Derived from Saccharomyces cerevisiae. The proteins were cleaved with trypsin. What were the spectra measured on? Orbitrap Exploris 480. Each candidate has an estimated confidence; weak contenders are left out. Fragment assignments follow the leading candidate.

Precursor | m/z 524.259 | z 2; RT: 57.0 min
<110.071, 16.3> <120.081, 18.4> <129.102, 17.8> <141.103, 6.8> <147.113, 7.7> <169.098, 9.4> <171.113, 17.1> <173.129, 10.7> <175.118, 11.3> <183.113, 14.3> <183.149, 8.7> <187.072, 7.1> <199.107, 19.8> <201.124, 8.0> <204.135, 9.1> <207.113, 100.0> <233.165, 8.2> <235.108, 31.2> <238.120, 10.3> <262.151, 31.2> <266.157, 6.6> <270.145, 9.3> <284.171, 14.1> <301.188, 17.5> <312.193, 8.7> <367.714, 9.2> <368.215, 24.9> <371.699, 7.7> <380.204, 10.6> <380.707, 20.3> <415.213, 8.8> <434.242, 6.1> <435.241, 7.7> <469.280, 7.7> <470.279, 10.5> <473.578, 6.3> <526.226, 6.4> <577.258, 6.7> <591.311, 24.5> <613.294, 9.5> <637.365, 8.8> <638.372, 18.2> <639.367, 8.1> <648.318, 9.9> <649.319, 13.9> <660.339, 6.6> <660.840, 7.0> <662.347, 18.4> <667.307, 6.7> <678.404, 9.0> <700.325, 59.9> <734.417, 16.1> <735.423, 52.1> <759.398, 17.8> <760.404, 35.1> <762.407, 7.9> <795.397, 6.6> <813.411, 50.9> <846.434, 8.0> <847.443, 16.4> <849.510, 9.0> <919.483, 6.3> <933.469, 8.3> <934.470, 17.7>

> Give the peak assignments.
147.113,y1 +K
284.171,y2 +H
613.294,y5 +EEA
700.325,y6 +S
813.411,y7 +L
235.108,b2 +SF
129.102,y1-H2O
795.397,y7-H2O
207.113,a2
110.071,immonium H
120.081,immonium F

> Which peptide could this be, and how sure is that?
SFLSEEAHK
Probability correct: 99%

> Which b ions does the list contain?
b2.